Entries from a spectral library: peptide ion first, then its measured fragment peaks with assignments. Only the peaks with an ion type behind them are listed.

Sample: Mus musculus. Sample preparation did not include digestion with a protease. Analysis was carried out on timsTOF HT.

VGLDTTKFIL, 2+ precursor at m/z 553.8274
```text
245.185=14 (y2)
385.205=19 (b4)
431.740=12 (b8++)
466.771=13 (y8-H2O++)
490.305=15 (int(TKFI))
520.350=31 (y4)
559.306=22 (a6)
569.299=18 (b6-H2O)
587.305=26 (b6)
621.392=10 (y5)
715.396=34 (b7)
722.443=31 (y6)
820.450=11 (y7-NH3)
837.473=61 (y7)
844.458=14 (b8-H2O)
845.453=23 (b8-NH3)
862.470=100 (b8)
975.555=19 (b9)
```
Probability: 99%

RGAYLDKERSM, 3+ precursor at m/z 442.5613
```text
257.173=8 (a3)
285.169=19 (b3)
420.236=25 (a4)
431.204=6 (b4-NH3)
436.556=9 (precursor-H2O+++)
448.229=100 (b4)
467.245=5 (b8++)
522.237=34 (y4)
533.323=14 (a5)
561.316=21 (b5)
633.302=5 (y5-NH3)
650.330=31 (y5)
676.342=20 (b6)
765.356=32 (y6)
878.434=7 (y7)
```
Probability: 99%

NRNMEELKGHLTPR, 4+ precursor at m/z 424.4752
```text
303.179=24 (y5-H2O++)
312.184=44 (y5++)
368.168=34 (b3-NH3)
373.219=100 (y3)
385.195=99 (b3)
409.221=32 (int(GHLT))
461.284=45 (y8++)
486.300=30 (y4)
488.240=46 (a4)
516.236=77 (b4)
516.800=21 (y9-H2O++)
525.807=27 (y9++)
581.326=57 (y10-H2O++)
605.288=18 (b10++)
605.792=20 (b10++ isotope)
645.283=21 (b5)
680.389=41 (y6)
774.317=20 (b6)
808.478=47 (y7)
```
Probability: 99%